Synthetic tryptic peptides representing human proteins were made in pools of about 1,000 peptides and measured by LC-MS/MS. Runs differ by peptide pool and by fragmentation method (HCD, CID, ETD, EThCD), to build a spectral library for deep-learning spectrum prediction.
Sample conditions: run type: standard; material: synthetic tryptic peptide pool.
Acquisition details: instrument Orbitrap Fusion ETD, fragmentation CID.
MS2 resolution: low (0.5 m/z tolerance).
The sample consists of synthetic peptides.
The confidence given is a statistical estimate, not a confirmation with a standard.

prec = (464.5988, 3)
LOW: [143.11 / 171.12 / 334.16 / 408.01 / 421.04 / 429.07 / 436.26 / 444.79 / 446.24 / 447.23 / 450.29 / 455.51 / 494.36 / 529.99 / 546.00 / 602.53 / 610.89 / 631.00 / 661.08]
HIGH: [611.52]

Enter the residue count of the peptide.
Residues: 13.

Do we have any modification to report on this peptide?
No, none.

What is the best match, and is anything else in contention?
1. AVYAVAHGLHQLL | 0.99

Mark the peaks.
529.99 -> y10^2, 611.52 -> y11^2 +Y, 408.01 -> y11^3, 171.12 -> b2 +AV, 631.00 -> b12^2, 143.11 -> a2

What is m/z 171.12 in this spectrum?
The peak at m/z 171.12 comes from b2, that is, the first 2 residues (AV), charge 1+.